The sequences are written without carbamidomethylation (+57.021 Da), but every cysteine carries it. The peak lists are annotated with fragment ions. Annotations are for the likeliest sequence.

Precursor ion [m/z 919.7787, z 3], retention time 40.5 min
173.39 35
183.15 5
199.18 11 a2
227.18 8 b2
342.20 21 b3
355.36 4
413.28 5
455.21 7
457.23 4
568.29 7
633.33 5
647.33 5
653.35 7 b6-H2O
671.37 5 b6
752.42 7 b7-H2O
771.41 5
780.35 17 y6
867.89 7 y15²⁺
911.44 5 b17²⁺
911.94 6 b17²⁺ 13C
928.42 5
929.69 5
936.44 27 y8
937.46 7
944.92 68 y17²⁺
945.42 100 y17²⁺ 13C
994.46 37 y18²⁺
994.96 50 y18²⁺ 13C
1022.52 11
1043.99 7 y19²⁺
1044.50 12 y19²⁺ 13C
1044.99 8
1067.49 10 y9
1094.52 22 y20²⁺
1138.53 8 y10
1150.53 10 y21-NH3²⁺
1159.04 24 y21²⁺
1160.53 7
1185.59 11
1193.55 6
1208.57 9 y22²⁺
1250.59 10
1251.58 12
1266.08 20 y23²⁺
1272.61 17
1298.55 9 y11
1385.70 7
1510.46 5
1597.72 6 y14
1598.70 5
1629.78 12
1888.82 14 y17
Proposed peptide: LLDVETVVPGHGEICAMGVFDDVER
Estimated confidence: confident, 99%
Not ruled out: none in contention
Modifications: only the fixed ones | Molecular formula: C119H189N31O40S2 | Theoretical neutral mass: 2756.3150 Da | Share of listed intensity explained: 71% | Bonds covered: 14 of 24 | Protein: Hydroxyacylglutathione hydrolase (gloB3, A0A0D8FSA8) | Species: Ferrimicrobium acidiphilum

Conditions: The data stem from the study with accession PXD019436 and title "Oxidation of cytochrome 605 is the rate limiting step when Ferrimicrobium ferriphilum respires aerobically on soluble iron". The origin of the sample is Ferrimicrobium acidiphilum DSM 19497. Experimental condition: run type: fraction series; strain: DSM 19497; material: cells; fraction: basic reverse phase fraction 11. The proteins underwent trypsin digestion. Measured on Orbitrap Fusion (HCD).